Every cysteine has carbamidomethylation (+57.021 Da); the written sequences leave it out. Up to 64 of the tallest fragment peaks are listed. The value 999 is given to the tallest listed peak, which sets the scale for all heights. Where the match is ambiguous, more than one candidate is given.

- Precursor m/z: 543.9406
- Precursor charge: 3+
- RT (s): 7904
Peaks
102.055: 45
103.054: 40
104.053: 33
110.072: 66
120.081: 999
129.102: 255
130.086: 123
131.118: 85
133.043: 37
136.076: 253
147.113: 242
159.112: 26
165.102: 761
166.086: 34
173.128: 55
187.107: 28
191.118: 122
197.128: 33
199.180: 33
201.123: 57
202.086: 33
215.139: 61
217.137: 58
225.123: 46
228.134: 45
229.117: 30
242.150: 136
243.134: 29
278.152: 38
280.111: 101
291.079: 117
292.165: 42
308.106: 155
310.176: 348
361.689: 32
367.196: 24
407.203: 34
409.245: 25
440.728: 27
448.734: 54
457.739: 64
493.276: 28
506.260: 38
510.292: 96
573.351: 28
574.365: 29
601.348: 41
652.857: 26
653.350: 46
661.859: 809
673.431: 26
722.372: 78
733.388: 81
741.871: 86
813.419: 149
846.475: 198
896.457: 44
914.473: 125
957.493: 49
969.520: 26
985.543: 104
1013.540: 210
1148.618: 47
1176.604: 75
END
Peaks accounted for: 120.081 imm(F), 129.102 y1-H2O, 130.086 y1-NH3, 133.043 imm(C(cam)), 136.076 imm(Y), 147.113 y1, 173.128 internal-TV-CO, 201.123 internal-TV, 280.111 a2, 292.165 y2-H2O, 308.106 b2, 310.176 y2, 361.689 y6²⁺, 409.245 y3, 510.292 y4, 601.348 internal-PLRSF, 652.857 y11-H2O²⁺, 653.350 y11-NH3²⁺, 661.859 y11²⁺, 722.372 y6, 741.871 y12²⁺
Interpretation: FCPLRSFPDTVYK, near certain, 99%
Modified residues: only the fixed ones | Explained intensity: 54% | Protein: Dihydropyrimidinase-related protein 5 (DPYSL5, Q9BPU6) | Taxon: Homo sapiens | Stretches of unproven order: P3-F7, P8-D9

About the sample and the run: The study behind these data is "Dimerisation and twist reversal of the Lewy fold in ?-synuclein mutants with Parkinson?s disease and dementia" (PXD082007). Species of origin: Homo sapiens. Experimental condition: material: brain; extract: sarkosyl-insoluble fraction; method: label-free LC-MS/MS, Q Exactive Plus. Proteins were subjected to digestion with trypsin. Frag. method: HCD.